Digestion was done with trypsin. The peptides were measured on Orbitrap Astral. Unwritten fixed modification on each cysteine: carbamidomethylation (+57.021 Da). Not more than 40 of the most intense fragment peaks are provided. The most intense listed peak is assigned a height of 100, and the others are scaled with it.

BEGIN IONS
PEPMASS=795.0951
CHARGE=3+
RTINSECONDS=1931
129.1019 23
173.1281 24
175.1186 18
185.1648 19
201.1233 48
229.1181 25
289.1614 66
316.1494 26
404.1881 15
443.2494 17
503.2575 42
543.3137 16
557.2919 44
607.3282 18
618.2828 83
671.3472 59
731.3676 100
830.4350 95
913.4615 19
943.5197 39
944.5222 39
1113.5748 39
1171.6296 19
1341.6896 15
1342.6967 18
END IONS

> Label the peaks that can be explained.
ion	m/z
a2	173.1281
y1	175.1186
b2	201.1233
int(DI)	229.1181
y2	289.1614
b3	316.1494
y3	404.1881
int(TDIL)	443.2494
y4	503.2575
b10²⁺	557.2919
y5	618.2828
b12²⁺	671.3472
y6	731.3676
y7	830.4350
y8	943.5197
y8 13C	944.5222
b10	1113.5748
y10	1171.6296
b12	1341.6896
b12 13C	1342.6967

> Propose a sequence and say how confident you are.
  VTDILKEGQEVEVLVLDVDNR (prob. 0.99)